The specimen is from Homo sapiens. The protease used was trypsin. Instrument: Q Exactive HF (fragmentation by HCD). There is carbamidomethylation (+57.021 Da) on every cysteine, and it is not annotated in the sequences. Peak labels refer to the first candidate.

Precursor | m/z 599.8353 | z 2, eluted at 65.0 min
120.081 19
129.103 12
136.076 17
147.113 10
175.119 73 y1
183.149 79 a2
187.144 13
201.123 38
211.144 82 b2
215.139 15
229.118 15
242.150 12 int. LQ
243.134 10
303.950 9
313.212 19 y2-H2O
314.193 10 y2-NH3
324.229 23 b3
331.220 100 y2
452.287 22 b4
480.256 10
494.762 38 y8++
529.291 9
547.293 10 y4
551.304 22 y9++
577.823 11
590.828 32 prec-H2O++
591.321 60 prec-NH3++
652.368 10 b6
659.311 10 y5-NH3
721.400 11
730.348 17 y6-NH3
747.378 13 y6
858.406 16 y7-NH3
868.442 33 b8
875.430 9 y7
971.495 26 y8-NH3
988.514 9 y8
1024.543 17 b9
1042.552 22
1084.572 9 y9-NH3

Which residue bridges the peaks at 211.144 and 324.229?
The match is leucine or isoleucine (L/I): gap 113.085, residue mass 113.084.

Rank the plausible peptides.
PLLQAETDRR
Reliability: 99%

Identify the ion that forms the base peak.
The peak at m/z 331.220 is assigned to y2, which represents the last 2 residues (RR), charge 1+.